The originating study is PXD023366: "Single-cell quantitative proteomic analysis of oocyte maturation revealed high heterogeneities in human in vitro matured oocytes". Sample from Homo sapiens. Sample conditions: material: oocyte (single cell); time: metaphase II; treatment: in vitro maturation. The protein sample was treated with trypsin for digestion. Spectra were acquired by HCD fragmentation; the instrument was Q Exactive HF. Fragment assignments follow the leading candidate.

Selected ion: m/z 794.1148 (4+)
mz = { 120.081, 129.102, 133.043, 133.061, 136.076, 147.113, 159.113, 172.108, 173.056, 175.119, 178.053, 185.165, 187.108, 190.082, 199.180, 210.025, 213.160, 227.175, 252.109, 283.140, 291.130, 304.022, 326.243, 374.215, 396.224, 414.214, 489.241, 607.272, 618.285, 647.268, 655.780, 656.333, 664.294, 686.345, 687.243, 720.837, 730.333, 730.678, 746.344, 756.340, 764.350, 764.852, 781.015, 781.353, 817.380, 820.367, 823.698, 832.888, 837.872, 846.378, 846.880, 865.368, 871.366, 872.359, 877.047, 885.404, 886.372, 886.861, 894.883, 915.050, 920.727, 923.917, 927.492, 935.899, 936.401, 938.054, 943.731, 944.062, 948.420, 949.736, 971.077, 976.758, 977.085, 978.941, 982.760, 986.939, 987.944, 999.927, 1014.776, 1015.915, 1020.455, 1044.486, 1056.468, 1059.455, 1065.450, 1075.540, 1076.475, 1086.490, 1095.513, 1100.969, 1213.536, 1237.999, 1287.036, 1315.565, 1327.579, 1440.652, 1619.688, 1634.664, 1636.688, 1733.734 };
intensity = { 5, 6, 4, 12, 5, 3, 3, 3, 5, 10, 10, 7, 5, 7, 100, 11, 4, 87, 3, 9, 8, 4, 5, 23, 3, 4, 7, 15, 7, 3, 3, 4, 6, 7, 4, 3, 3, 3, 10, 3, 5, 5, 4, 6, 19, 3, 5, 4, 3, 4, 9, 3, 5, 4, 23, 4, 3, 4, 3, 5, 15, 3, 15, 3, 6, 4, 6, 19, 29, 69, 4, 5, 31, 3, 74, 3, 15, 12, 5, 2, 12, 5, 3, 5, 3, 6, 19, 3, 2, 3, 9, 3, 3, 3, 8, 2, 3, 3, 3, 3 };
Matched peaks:
y1	175.119
y3	374.215
y4	489.241
y5	618.285
y6	746.344
y7	817.380
y8	948.420
y9	1076.475
y10	1213.536
y10++	607.272
y11	1327.579
y11++	664.294
y12	1440.652
y12++	720.837
y13++	764.350
y15++	885.404
y20+++	781.015
y21+++	823.698
y22+++	877.047
y23+++	920.727
y24+++	949.736
y25+++	982.760
y26+++	1020.455
b2	227.175
b3	326.243
y9-NH3	1059.455
y11-NH3++	655.780
a2	199.180
internal VS-CO	159.113
internal LV-CO	185.165
internal VS	187.108
internal LV	213.160
internal NH	252.109
immonium C(cam)	133.043
y13++ isotope	764.852
y20+++ isotope	781.353
Best hit: LLVSMC[Carbamidomethyl]QGNRDENQSINHQMAQEDAQR as its M+1 isotope (55%); LLVSMC[Carbamidomethyl]QGN[Deamidated]RDENQSINHQMAQEDAQR (25%)
Neutral mass: 3172.430 Da (M+1 peak)